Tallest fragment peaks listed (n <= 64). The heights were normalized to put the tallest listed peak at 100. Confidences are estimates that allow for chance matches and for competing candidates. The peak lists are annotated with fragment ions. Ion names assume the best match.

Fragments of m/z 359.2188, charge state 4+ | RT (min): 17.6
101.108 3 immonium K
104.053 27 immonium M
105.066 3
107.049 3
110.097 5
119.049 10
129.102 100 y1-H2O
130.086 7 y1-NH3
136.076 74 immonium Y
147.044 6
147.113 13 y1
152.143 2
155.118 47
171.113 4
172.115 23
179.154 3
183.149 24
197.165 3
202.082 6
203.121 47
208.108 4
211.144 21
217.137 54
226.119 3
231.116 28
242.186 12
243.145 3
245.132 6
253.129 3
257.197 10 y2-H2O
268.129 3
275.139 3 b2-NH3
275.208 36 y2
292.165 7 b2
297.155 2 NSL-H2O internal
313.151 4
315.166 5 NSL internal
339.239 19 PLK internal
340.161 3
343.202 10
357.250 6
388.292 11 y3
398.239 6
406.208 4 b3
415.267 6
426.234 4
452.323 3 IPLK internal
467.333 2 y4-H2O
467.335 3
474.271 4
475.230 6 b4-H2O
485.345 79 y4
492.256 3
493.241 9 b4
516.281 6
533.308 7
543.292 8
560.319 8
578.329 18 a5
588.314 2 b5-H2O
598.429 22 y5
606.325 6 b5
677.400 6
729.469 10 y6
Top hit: YKNSLVMIPLKK
Assignment confidence: 0.99
Not ruled out: none
Chemical formula: C67H116N16O16S
Calculated monoisotopic mass: 1432.8476 Da
Precursor mass error: -1.0 ppm
Explained intensity: 54%
Bonds covered: 10 of 11
Protein: 60S ribosomal protein L13 (PF3D7_0814000, Q8IAX6)
Protein's organism: Plasmodium falciparum
Order not shown by the fragments: Y1-K2

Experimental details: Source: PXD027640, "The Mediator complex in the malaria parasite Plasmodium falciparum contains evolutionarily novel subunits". Material from Plasmodium falciparum 3D7 was analysed. Sample details: strain: 3D7; genotype: PfMed31 HA-tagged; treatment: bait: PfMed31-HA. Digestion enzyme: trypsin. Measured on Q Exactive.